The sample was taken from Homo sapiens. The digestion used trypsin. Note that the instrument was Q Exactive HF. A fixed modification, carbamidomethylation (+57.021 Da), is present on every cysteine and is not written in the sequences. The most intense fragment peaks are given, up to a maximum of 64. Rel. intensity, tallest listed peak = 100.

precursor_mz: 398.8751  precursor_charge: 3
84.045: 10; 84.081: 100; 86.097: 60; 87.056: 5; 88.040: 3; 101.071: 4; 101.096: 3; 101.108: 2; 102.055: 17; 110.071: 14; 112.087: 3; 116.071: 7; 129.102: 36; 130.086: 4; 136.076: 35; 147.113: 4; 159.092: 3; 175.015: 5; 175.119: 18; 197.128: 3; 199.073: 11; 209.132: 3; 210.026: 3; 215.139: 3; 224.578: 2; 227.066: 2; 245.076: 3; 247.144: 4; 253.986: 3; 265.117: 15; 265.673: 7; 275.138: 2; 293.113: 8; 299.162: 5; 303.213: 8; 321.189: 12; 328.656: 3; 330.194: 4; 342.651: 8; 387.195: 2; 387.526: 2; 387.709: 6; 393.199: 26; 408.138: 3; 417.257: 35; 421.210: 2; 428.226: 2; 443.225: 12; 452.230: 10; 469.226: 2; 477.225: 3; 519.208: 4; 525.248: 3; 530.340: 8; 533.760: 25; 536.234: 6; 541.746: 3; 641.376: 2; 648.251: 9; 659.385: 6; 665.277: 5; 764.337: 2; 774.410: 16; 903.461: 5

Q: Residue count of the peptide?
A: Length: 9 residues.

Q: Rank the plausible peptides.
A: KYEDEINKR
Match probability: 0.99
Alternative assignments: -

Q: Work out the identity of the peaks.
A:
84.045 Imm-E-H2O
84.081 Imm-K-NH3
86.097 Imm-L/I
87.056 Imm-N
88.040 Imm-D
101.108 a(1)+
102.055 Imm-E
112.087 Imm-R-NH3
136.076 Imm-Y
175.119 y(1)+
209.132 y(3)++
227.066 internal ED-H2O
245.076 internal ED
265.117 internal YE-CO
265.673 y(4)++
275.138 b(2)-NH3+
293.113 internal YE
303.213 y(2)+
321.189 y(5)-H2O++
330.194 y(5)++
387.709 y(6)++
393.199 precursor-NH3+++
408.138 internal YED
417.257 y(3)+
421.210 b(3)+
443.225 y(7)-H2O++
452.230 y(7)++
519.208 b(4)-NH3+
525.248 y(8)-NH3++
530.340 y(4)+
533.760 y(8)++
536.234 b(4)+
641.376 y(5)-H2O+
648.251 b(5)-NH3+
659.385 y(5)+
665.277 b(5)+
774.410 y(6)+
903.461 y(7)+

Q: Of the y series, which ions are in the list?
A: y1, y2, y3, y4, y5, y6, y7 and y8.

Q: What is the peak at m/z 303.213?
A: That peak, m/z 303.213, is y(2)+: the last 2 residues (KR), charge 1+.

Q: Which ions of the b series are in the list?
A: b3, b4 and b5.

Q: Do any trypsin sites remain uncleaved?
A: After K1 and K8; 2 in total.